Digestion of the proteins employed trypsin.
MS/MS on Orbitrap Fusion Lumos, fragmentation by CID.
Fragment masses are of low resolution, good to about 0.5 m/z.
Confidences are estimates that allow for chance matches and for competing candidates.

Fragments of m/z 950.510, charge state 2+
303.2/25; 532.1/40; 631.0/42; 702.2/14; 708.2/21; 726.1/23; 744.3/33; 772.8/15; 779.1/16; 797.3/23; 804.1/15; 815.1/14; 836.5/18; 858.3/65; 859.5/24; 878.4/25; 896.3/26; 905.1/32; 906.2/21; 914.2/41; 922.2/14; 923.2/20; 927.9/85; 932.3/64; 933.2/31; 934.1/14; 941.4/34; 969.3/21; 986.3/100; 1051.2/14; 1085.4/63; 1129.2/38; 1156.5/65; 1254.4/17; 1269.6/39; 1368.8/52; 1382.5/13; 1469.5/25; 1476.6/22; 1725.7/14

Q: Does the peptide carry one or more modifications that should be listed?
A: No, none.

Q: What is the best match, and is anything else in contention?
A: ELISSTLAVQNLVNDQR (almost certain)

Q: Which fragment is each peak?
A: 303.2 is y2 | 532.1 is y4 | 726.1 is b7-H2O or y6-H2O | 744.3 is y6 or b7 | 772.8 is y14++ | 797.3 is b8-H2O | 858.3 is y7 | 896.3 is b9-H2O | 941.4 is prec-H2O++ | 969.3 is y8-NH3 | 986.3 is y8 | 1085.4 is y9 | 1156.5 is y10 | 1269.6 is y11 | 1368.8 is b13 | 1725.7 is b16

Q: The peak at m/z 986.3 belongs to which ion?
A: m/z 986.3 corresponds to y8, i.e. the last 8 residues (QNLVNDQR), charge 1+.

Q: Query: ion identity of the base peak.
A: m/z 986.3 represents y8, namely the last 8 residues (QNLVNDQR), charge 1+.

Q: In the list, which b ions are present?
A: b13 and b16.